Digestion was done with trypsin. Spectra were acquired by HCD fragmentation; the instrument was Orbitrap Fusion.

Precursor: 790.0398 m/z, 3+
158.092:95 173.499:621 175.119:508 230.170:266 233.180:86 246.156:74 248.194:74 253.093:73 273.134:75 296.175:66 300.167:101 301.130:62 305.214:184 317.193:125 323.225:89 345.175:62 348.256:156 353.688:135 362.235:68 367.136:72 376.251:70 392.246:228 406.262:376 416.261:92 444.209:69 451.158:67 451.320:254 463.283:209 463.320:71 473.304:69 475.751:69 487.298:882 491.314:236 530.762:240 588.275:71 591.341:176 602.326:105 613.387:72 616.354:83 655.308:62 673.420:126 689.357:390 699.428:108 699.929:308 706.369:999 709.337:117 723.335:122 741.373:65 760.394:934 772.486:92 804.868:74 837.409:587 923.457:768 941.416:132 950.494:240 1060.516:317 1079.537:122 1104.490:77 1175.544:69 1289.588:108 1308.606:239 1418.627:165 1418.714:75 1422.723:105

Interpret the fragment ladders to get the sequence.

Precursor record: m/z 790.0398 | charge 3+ | neutral mass 2367.098 Da.

y series from the C-terminal end, starting value H2O + H+ (19.018):
y1 175.119: +156.101 = R
y2 246.156: +71.037 = A
y3 317.193: +71.037 = A
y4 416.261: +99.068 = V
y5 487.298: +71.037 = A
y6 602.326: +115.028 = D
y7 689.357: +87.031 = S
y8 760.394: +71.037 = A
y9 923.457: +163.063 = Y
y10 1060.516: +137.059 = H
y11 1175.544: +115.028 = D
y12 1289.588: +114.044 = N
y13 1418.627: +129.039 = E
From the end of the y ladder to the whole peptide (MH+): 949.48 = a gap (residues unknown)

From the N-terminus, the b series, with one proton (1.007) as its origin:
b1 406.262: +405.255 = T with the terminal +304.21
b2 463.283: +57.021 = G
b3 591.341: +128.058 = Q
b4 706.369: +115.028 = D
b5 837.409: +131.040 = M
b6 950.494: +113.085 = L/I
b7 1079.537: +129.043 = E
b9 1308.606: +229.069 = a gap that fits D + N (order open)

The matched sequence, (tmtpro)-TGQDMIENDHYASDAVAAR, has a theoretical mass of 2367.109 Da. These steps cannot tell L from I.

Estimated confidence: 0.99
Peak identities:
m/z 158.09: y1-NH3
m/z 175.12: y1
m/z 246.16: y2
m/z 253.09: internal DH
m/z 273.13: internal HY-CO
m/z 300.17: y3-NH3
m/z 301.13: internal HY
m/z 305.21: cleaved tag
m/z 317.19: y3
m/z 367.14: internal NDH
m/z 406.26: b1
m/z 416.26: y4
m/z 463.28: b2
m/z 487.30: y5
m/z 530.76: y10^2
m/z 588.28: y11^2
m/z 591.34: b3
m/z 602.33: y6
m/z 689.36: y7
m/z 706.37: b4
m/z 723.34: b10^2
m/z 760.39: y8
m/z 804.87: b11^2
m/z 837.41: b5
m/z 923.46: y9
m/z 941.42: b14^2
m/z 950.49: b6
m/z 1060.52: y10
m/z 1079.54: b7
m/z 1175.54: y11
m/z 1289.59: y12
m/z 1308.61: b9
m/z 1418.63: y13